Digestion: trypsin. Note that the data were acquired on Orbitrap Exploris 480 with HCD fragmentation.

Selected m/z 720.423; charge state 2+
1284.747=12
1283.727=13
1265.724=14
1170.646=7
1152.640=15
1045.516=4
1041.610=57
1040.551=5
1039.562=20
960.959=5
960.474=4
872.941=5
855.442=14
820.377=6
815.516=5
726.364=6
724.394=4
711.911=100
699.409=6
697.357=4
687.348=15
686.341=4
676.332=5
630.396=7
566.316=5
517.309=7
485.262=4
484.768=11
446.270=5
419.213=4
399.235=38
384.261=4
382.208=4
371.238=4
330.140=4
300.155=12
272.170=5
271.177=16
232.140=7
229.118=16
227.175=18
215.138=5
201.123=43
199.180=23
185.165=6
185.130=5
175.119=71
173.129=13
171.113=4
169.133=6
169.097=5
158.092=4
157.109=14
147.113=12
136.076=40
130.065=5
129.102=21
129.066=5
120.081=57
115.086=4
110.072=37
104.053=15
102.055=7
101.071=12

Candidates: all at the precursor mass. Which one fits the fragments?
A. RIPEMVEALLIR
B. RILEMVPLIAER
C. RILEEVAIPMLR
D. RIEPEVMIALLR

(D)

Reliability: 99%
Interpreted peaks:
ion	m/z
imm. E	102.055
imm. M	104.053
y1-H2O	157.109
y1-NH3	158.092
y1	175.119
internal-IA	185.130
internal-LL-CO	199.180
internal-EV-CO	201.123
internal-LL	227.175
internal-EV	229.118
y2-NH3	271.177
a3	371.238
b3-NH3	382.208
y3-NH3	384.261
b3	399.235
b7-H2O++	419.213
b8++	484.768
y6-NH3	699.409
precursor-NH3++	711.911
b6	724.394
y7	815.516
b7	855.442
b9	1039.562
y9	1041.610
b10	1152.640
y10	1170.646
b11	1265.724
y11	1283.727